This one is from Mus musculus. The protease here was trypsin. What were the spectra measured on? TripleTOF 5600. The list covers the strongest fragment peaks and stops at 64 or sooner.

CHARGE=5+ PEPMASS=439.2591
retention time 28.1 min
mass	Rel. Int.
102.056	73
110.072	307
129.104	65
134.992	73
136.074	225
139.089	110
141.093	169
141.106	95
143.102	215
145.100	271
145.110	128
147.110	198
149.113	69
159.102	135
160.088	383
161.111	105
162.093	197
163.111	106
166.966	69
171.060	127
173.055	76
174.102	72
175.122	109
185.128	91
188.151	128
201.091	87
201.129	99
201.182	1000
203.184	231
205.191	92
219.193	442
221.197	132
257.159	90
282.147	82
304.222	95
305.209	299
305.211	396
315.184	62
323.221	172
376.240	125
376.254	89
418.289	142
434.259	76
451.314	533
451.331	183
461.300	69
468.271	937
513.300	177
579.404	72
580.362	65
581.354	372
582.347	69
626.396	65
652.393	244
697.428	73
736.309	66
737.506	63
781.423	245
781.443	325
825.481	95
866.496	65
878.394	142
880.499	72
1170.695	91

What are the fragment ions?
[(136.074, "Imm-Y"), (305.209, "intact tag"), (451.314, "y1+"), (468.271, "b1+"), (581.354, "b2+"), (652.393, "b3+"), (880.499, "b5+")]

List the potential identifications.
[+304.2054]-YLAEVAAGDDK[+304.2054]K[+304.2054]
How sure: 99%

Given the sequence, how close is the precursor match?
The theoretical m/z is 439.2596, which gives an error of -1.2 ppm.

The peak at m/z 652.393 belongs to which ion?
Ion: b3+. m/z: 652.393. Corresponds to the first 3 residues (YLA), charge 1+.

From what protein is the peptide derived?
14-3-3 protein zeta/delta (Ywhaz, P63101), residues 128 to 139.

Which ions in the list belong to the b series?
b1, b2, b3 and b5.